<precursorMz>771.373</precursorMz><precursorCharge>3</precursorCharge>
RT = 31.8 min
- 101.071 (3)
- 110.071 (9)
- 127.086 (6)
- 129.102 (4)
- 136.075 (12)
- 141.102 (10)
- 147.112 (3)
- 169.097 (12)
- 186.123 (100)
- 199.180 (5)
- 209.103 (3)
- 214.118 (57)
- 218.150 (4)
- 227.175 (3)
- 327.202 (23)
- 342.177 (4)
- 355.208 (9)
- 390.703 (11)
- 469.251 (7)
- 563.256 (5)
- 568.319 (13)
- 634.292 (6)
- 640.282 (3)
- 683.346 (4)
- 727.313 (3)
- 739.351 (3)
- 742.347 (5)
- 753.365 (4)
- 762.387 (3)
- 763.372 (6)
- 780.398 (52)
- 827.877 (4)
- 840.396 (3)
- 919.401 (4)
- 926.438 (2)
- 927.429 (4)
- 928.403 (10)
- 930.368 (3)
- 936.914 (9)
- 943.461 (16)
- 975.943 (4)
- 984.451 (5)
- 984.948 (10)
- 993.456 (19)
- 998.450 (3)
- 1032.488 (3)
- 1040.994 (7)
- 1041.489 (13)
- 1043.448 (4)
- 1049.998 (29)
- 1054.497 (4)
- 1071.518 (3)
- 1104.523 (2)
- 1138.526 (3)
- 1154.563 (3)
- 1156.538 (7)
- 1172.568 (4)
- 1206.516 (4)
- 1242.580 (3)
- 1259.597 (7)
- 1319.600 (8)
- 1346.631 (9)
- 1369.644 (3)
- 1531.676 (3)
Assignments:
147.11 y(1) +K
218.15 y(2) +A
355.21 y(3) +H
469.25 y(4) +N
568.32 y(5) +V
683.35 y(6) +D
342.18 y(6)^2
780.40 y(7) +P
390.70 y(7)^2
943.46 y(8) +Y
1071.52 y(9) +Q
1172.57 y(10) +T
1259.60 y(11) +S
1346.63 y(12) +S
742.35 y(13)^2 +H
827.88 y(15)^2 +GN
936.91 y(16)^2 +W(diox)
993.46 y(17)^2 +I
1050.00 y(18)^2 +I
214.12 b(2) +NV
327.20 b(3) +I
1369.64 b(12)
129.10 y(1)-H2O
762.39 y(7)-H2O
763.37 y(7)-NH3
926.44 y(8)-NH3
1054.50 y(9)-NH3
1154.56 y(10)-H2O
1242.58 y(11)-NH3
928.40 y(16)-NH3^2
984.45 y(17)-H2O^2
984.95 y(17)-NH3^2
1040.99 y(18)-H2O^2
1041.49 y(18)-NH3^2
186.12 a(2)
199.18 int(II-CO)
209.10 int(HA)
227.18 int(II)
563.26 int(PDVNH)
634.29 int(PDVNHA)
101.07 Q immonium
110.07 H immonium
136.08 Y immonium
Potential peptides:
1. NVIIW(diox)GNHSSTQYPDVNHAK [fairly high, 90%]
Mods: dioxidation on W5; Calculated monoisotopic mass: 2311.0982 Da; Intensity explained: 84%; Bonds covered: 17 of 19; Measured neutral mass: 2311.097 Da; Residues the ladder does not order: N1-V2, G6-N7

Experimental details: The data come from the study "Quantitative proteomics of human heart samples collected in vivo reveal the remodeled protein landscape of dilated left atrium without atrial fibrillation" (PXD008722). Material from Homo sapiens was analysed. Experimental condition: material: right atrium biopsy; clinical group: mitral valve regurgitation; fraction: 1. Peptides were generated by digestion with trypsin. Run on Q Exactive, fragmented with HCD.